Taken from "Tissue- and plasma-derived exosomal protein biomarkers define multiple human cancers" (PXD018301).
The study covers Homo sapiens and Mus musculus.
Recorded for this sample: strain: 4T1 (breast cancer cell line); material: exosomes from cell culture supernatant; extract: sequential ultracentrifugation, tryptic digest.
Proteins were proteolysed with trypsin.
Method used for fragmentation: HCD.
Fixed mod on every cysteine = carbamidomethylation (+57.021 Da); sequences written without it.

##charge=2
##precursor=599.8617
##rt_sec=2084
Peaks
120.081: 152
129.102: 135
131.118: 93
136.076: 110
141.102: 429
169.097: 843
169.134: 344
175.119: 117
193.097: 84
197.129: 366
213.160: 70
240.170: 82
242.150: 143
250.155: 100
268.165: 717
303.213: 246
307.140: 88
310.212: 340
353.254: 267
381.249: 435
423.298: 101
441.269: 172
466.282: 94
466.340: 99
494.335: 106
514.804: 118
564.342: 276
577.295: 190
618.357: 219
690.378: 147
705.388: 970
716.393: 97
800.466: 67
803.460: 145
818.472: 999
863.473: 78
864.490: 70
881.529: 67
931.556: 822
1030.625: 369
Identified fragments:
303.213 y2 +RK
618.357 y5 +SLD
705.388 y6 +S
818.472 y7 +L
931.556 y8 +L
466.282 y8++
1030.625 y9 +V
564.342 y10++ +P
169.097 b2 +AP
268.165 b3 +V
381.249 b4 +L
494.335 b5 +L
129.102 y1-H2O
800.466 y7-H2O
250.155 b3-H2O
141.102 a2
240.170 a3
353.254 a4
466.340 a5
169.134 internal PV-CO
197.129 internal PV
213.160 internal VL
310.212 internal PVL
423.298 internal PVLL
Shortlist:
* APVLLSSLDRK, 99%
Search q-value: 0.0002 | Order not fixed by the main ion series: S7-D9, R10-K11